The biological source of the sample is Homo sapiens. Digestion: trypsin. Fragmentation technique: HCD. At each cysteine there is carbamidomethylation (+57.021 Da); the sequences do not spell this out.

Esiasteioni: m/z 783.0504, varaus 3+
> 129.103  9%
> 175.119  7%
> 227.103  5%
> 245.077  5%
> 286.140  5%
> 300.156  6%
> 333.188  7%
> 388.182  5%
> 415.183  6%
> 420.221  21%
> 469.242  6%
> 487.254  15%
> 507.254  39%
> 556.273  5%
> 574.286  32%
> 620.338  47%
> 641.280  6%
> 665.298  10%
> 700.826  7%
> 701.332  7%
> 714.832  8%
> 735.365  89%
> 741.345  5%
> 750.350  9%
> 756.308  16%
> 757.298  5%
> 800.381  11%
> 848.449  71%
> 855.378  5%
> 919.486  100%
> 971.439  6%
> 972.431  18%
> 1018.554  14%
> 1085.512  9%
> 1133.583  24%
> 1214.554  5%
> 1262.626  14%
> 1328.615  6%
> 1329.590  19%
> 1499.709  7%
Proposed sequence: GSDKVSPEN(+0.98)GLEDVAIDLSSSAR
Confidence: 99%
Alternative assignments: none in contention
Elemental formula: C96H159N27O41
Monoisotopic mass: 2346.1187 Da
Precursor mass error: +4.6 ppm
Organism: Homo sapiens
Observed mass: 2346.129 Da
Order not fixed by the main ion series: G1-K4, P7-E8, N9-G10, S21-A22
Annotated peaks:
  175.119 y1+
  227.103 internal-PE
  245.077 internal-EN(+0.98)
  286.140 internal-N(+0.98)GL
  300.156 internal-GLE
  333.188 y3+
  388.182 b4+
  415.183 internal-EN(+0.98)GL
  420.221 y4+
  469.242 b5-H2O+
  487.254 b5+
  507.254 y5+
  556.273 b6-H2O+
  574.286 b6+
  620.338 y6+
  641.280 internal-PEN(+0.98)GLE
  665.298 b13++
  714.832 b14++
  735.365 y7+
  741.345 b15-H2O++
  750.350 b15++
  800.381 b8+
  848.449 y8+
  919.486 y9+
  972.431 b10+
  1018.554 y10+
  1085.512 b11+
  1133.583 y11+
  1214.554 b12+
  1262.626 y12+
  1329.590 b13+